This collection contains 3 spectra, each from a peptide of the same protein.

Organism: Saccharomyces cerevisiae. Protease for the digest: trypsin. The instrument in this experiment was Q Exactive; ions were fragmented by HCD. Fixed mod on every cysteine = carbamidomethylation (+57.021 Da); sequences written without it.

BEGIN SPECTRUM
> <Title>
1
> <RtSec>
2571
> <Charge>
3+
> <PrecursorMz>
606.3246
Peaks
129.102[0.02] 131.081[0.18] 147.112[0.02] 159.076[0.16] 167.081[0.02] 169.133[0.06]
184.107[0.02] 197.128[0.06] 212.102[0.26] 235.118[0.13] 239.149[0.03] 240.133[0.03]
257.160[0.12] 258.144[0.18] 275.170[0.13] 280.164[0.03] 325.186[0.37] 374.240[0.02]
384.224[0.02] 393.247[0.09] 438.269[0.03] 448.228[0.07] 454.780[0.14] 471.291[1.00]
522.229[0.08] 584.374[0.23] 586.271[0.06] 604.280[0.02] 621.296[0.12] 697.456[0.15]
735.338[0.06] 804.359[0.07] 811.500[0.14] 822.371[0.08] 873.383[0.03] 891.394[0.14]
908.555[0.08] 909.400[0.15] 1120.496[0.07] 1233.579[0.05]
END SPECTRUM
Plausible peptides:
#1 SAEPHVNSSPNLIPVQK (firm, 99%)
Fragment matches: 129.102 [y1-H2O] | 131.081 [a2] | 147.112 [y1] | 159.076 [b2] | 169.133 [internal PV-CO] | 184.107 [internal PN-CO] | 197.128 [internal PV] | 212.102 [internal PN] | 235.118 [internal PH] | 257.160 [y2-H2O] | 258.144 [y2-NH3] | 275.170 [y2] | 325.186 [internal PNL] | 374.240 [y3] | 438.269 [internal PNLI] | 448.228 [internal PHVN] | 454.780 [y8²⁺] | 471.291 [y4] | 522.229 [b5] | 584.374 [y5] | 621.296 [b6] | 697.456 [y6] | 735.338 [b7] | 804.359 [b8-H2O] | 811.500 [y7] | 822.371 [b8] | 891.394 [b9-H2O] | 908.555 [y8] | 909.400 [b9] | 1120.496 [b11] | 1233.579 [b12]

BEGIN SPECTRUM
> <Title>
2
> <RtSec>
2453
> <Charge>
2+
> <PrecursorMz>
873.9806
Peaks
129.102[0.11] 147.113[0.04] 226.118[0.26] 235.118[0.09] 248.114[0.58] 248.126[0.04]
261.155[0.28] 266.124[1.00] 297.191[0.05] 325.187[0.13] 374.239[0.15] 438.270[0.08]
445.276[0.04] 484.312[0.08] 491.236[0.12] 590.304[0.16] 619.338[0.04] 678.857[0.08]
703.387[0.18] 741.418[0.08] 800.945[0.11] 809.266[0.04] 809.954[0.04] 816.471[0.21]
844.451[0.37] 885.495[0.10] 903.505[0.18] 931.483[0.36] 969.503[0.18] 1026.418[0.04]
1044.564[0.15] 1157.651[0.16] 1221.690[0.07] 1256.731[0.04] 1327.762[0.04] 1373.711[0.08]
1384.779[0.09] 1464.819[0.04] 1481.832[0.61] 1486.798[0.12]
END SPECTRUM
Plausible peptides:
#1 GAHPGAVLLSPQSSAINK (firm, 99%)
Fragment matches: 129.102 [y1-H2O] | 147.113 [y1] | 226.118 [internal PQ] | 235.118 [internal HP] | 248.114 [b3-H2O] | 261.155 [y2] | 266.124 [b3] | 325.187 [internal PGAV] | 374.239 [y3] | 438.270 [internal PGAVL] | 445.276 [y4] | 491.236 [b6] | 590.304 [b7] | 619.338 [y6] | 703.387 [b8] | 741.418 [y15²⁺] | 800.945 [y16-H2O²⁺] | 809.954 [y16²⁺] | 816.471 [b9] | 844.451 [y8] | 885.495 [b10-H2O] | 903.505 [b10] | 931.483 [y9] | 1044.564 [y10] | 1157.651 [y11] | 1327.762 [y13] | 1373.711 [b15] | 1384.779 [y14] | 1481.832 [y15] | 1486.798 [b16]

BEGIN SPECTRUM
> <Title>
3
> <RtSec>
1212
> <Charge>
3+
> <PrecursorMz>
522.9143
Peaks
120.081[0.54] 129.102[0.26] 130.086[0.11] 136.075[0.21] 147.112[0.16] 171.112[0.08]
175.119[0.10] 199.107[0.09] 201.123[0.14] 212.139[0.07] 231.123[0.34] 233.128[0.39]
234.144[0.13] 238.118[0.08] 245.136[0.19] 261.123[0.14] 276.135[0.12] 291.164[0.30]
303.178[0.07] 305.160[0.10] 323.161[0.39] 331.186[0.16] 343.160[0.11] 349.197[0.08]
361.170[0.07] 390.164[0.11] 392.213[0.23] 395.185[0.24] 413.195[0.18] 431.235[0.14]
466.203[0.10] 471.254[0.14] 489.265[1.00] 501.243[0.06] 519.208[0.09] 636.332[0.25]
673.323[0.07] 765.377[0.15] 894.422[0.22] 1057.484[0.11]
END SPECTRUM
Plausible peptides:
#1 M(+15.99)KHPYEEFPTGSK (firm, 99%)
Fragment matches: 120.081 [imm(F)] | 129.102 [y1-H2O] | 130.086 [y1-NH3] | 136.075 [imm(Y)] | 147.112 [y1] | 171.112 [internal PT-CO] | 199.107 [internal PT] | 212.139 [b2-CH4SO] | 233.128 [internal PY-CO] | 234.144 [y2] | 245.136 [y5²⁺] | 261.123 [internal PY] | 276.135 [b2] | 291.164 [y3] | 343.160 [internal PTGS] | 349.197 [b3-CH4SO] | 390.164 [internal PYE] | 392.213 [y4] | 395.185 [b3-H2O] | 413.195 [b3] | 466.203 [b7²⁺] | 471.254 [y5-H2O] | 489.265 [y5] | 519.208 [internal PYEE] | 636.332 [y6] | 765.377 [y7] | 894.422 [y8] | 1057.484 [y9]

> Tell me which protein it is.
RNA-binding protein VTS1 (VTS1, Q08831).

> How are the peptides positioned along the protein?
MKHPYEEFPTGSK (1-13), GAHPGAVLLSPQSSAINK (21-38), SAEPHVNSSPNLIPVQK (311-327).

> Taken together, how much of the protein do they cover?
48 out of 523 residues (9%).